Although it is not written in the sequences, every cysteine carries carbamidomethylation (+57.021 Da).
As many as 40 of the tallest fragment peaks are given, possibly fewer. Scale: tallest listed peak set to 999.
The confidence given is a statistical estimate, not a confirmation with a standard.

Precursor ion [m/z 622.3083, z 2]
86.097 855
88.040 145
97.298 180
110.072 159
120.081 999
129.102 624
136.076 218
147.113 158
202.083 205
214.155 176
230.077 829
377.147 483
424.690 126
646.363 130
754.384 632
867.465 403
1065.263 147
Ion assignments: y1 (147.113) | y7 (754.384) | y8 (867.465) | b2 (230.077) | b3 (377.147) | y1-18 (129.102) | a2 (202.083) | immonium L/I (86.097) | immonium D (88.040) | immonium H (110.072) | immonium F (120.081)
Ranked matches:
- NDFLDNAHGLK: 0.90
Molecular formula: C54H82N16O18; Error: +2.2 ppm; Intensity explained: 85%; Bonds covered: 4 of 10; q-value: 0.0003; Protein: Metallophosphatase family protein (CCNA_00167, A0A0H3C3X6); Position in protein: 206-216; Taxon: Caulobacter vibrioides; Order not fixed by the main ion series: N1-D2, D5-L10

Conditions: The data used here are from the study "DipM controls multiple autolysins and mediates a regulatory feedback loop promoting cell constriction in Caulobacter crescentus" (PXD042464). Source species: Caulobacter vibrioides. The sample: strain: NA1000 derivative; material: cells; extract: anti-FLAG co-immunoprecipitation after formaldehyde crosslinking. Peptides were produced with trypsin as the protease. Precursors were fragmented using HCD; instrument: Q Exactive Plus.